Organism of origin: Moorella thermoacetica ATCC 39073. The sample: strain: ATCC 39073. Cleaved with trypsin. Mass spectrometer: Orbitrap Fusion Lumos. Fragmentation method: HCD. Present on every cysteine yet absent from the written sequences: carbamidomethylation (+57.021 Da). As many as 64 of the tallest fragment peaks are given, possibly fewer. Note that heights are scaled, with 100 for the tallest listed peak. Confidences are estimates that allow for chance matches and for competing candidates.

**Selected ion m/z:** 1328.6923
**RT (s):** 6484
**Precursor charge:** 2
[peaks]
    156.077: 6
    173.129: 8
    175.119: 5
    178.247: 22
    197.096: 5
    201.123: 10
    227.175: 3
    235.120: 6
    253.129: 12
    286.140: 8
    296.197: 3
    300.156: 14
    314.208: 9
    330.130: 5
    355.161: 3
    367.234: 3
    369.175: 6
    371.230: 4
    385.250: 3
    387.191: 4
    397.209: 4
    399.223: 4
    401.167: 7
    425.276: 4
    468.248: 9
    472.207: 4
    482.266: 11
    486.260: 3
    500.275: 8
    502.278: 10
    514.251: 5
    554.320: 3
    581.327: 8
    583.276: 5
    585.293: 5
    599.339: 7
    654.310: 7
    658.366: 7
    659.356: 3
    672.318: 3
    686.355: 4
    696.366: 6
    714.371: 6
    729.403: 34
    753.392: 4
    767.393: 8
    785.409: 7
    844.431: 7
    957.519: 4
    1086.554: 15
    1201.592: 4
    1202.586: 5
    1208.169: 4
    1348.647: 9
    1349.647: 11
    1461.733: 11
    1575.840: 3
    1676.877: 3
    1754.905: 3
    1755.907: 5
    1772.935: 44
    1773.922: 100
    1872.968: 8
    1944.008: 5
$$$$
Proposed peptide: SILADVDAVPTLIFDEIDAGVGGAAAR
Confidence: very strong
Mods: none; Calculated monoisotopic mass: 2655.3756 Da; Error: -2.1 ppm; Share of listed intensity explained: 56%; Bonds covered: 18 of 26; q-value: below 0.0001; Neutral mass: 2655.370 Da; Residues the ladder does not order: S1-I2, P10-L12, G20-V21, G22-A26
Fragment matches: y1+ 175.119, y6+ 502.278, y8+ 658.366, y9+ 729.403, y10+ 844.431, y11+ 957.519, y12+ 1086.554, y13+ 1201.592, y14+ 1348.647, y15+ 1461.733, y18+ 1772.935, b2+ 201.123, b3+ 314.208, b4+ 385.250, b5+ 500.275, b6+ 599.339, b7+ 714.371, b8+ 785.409, y18-H2O+ 1754.905, y18-NH3+ 1755.907, b3-H2O+ 296.197, b4-H2O+ 367.234, b5-H2O+ 482.266, b6-H2O+ 581.327, b7-H2O+ 696.366, b8-H2O+ 767.393, a2+ 173.129, IL internal 227.175, ADV internal 286.140, LAD internal 300.156, DVD internal 330.130, LADV internal 399.223, ADVD internal 401.167, PTLI internal 425.276, y13+ iso1 1202.586, y14+ iso1 1349.647